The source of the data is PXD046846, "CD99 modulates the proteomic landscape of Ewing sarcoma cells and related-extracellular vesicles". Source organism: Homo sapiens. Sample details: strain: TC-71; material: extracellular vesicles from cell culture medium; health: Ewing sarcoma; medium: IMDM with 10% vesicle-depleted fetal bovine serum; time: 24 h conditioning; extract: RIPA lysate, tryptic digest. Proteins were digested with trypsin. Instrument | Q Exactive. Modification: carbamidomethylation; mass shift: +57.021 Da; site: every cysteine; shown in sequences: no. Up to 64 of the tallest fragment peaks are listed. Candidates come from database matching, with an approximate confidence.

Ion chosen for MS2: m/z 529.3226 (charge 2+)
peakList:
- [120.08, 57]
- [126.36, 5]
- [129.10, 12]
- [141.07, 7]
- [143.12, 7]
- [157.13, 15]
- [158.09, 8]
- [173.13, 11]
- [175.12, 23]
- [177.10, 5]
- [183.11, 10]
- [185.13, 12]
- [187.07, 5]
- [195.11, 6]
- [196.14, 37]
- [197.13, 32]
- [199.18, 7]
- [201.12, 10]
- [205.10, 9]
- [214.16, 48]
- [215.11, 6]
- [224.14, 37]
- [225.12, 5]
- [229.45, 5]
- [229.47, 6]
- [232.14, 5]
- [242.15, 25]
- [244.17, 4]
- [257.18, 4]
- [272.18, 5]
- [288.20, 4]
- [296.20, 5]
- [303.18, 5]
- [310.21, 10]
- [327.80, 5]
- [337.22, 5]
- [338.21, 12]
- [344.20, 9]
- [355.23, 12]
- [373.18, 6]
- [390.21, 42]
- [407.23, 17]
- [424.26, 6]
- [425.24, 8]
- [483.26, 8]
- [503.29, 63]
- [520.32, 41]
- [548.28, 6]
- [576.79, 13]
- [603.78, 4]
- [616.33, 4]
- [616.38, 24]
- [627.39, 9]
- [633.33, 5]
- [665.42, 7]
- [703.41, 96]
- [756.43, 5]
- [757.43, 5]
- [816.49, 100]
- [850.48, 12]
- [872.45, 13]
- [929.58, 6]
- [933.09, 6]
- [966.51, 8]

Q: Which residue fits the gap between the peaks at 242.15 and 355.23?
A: The two peaks differ by 113.08; this matches leucine or isoleucine (L/I), residue mass 113.08.

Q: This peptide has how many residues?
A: It contains 10 residues.

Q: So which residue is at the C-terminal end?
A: Arginine (R)

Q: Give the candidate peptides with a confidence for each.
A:
  QLLSLLSAGR (confident, 99%)

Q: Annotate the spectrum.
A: y1-NH3 158.09, internal LS-CO 173.13, y1 175.12, internal LS-H2O 183.11, internal LS 201.12, a2 214.16, y2-NH3 215.11, b2-H2O 224.14, b2-NH3 225.12, y2 232.14, b2 242.15, y3 303.18, b3-H2O 337.22, b3-NH3 338.21, b3 355.23, y4-NH3 373.18, y4 390.21, b4-H2O 424.26, b4-NH3 425.24, y5 503.29, precursor-H2O²⁺ 520.32, y6 616.38, y7 703.41, y8 816.49, y9 929.58

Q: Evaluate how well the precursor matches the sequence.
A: The m/z should be 529.3218 in theory, so the error is +1.4 ppm.

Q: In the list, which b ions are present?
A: b2 and b3.

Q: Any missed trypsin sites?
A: Missed cleavages: none.